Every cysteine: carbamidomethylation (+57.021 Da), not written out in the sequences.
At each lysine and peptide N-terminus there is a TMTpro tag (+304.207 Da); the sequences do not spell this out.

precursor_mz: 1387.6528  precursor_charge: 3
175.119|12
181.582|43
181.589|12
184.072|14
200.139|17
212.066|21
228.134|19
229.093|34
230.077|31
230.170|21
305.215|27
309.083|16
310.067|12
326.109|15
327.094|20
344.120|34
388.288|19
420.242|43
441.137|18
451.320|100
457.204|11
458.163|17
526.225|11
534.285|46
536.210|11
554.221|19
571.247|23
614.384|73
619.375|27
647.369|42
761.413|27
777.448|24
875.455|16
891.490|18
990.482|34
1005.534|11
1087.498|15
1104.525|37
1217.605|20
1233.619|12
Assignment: DNINNDNINNDNINNDNINNDNINNNNYYK
Assignment confidence: probable
Modified residues: only the fixed ones
Monoisotopic mass: 4159.9313 Da
Precursor mass error: +1.3 ppm
Explained intensity: 72%
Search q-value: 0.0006
Organism: Plasmodium falciparum
Peaks accounted for:
200.139 NI-CO internal
228.134 NI internal
229.093 NN internal
230.077 ND internal
305.215 tag ion
344.120 NND internal
420.242 b1
451.320 y1
457.204 INND internal
458.163 NNDN internal
534.285 b2
614.384 y2
619.375 a3
647.369 b3
761.413 b4
777.448 y3
875.455 b5
891.490 y4
990.482 b6
1005.534 y5
1087.498 b7-NH3
1104.525 b7
1217.605 b8
1233.619 y7

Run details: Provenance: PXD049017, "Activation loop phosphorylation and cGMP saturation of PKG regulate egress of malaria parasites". Source organism: Plasmodium falciparum 3D7. Experimental condition: strain: 3D7; material: schizonts; treatment: compound 2 for 2 h then washout for 15 min; extract: phosphopeptides (SMOAC TiO2 and Fe-NTA), high pH reversed-phase fraction; tmt mix: PKG-GFP control, pkg T695A and pkg T695E lines (rapamycin treated), 3 biological x 2 technical replicates; fraction: 4. The protease used was trypsin. Setup: Orbitrap Eclipse, HCD.